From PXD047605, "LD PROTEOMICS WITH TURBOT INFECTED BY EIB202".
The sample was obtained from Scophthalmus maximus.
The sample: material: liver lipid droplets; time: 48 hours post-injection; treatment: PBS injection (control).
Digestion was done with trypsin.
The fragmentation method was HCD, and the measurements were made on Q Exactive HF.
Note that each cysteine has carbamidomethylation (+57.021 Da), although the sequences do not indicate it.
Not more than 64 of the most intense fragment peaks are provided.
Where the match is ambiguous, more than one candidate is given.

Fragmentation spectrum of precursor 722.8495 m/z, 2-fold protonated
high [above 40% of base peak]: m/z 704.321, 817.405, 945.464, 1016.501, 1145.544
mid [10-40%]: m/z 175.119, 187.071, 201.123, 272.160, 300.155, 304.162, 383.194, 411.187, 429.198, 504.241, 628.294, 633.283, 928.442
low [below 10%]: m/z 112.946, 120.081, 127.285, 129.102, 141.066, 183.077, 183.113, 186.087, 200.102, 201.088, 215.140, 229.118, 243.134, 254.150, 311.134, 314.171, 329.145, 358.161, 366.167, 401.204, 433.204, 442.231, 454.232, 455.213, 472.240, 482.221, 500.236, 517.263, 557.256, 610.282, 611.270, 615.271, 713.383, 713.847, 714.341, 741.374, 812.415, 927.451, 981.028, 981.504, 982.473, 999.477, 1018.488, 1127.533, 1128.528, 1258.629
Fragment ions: 175.119 [y1 +R], 304.162 [y2 +E], 433.204 [y3 +E], 504.241 [y4 +A], 633.283 [y5 +E], 704.321 [y6 +A], 817.405 [y7 +I], 945.464 [y8 +Q], 1016.501 [y9 +A], 1145.544 [y10 +E], 1258.629 [y11 +L], 187.071 [b2 +AN(deam)], 300.155 [b3 +L], 429.198 [b4 +E], 500.236 [b5 +A], 628.294 [b6 +Q], 741.374 [b7 +I], 812.415 [b8 +A], 615.271 [y5-H2O], 927.451 [y8-H2O], 928.442 [y8-NH3], 999.477 [y9-NH3], 1127.533 [y10-H2O], 411.187 [b4-H2O], 482.221 [b5-H2O], 610.282 [b6-H2O], 611.270 [b6-NH3], 272.160 [a3], 401.204 [a4], 472.240 [a5], 713.383 [a7], 713.847 [p-H2O^2], 714.341 [p-NH3^2], 183.077 [int(EA-H2O)], 200.102 [int(AQ)], 201.088 [int(EA)], 201.123 [int(N(deam)L-CO)], 215.140 [int(LE-CO)], 229.118 [int(N(deam)L)], 243.134 [int(LE)], 311.134 [int(EAQ-H2O)], 314.171 [int(LEA)], 329.145 [int(EAQ)], 358.161 [int(N(deam)LE)], 442.231 [int(LEAQ)], 1128.528 [y10-H2O isotope]
Ranked matches:
- AN(deam)LEAQIAEAEER | very strong, 98%
Modifications: deamidation on N2
Chemical formula: C59H97N17O25
Monoisotopic mass: 1443.6842 Da
Error: +0.2 ppm
Intensity explained: 90%
Measured neutral mass: 1443.684 Da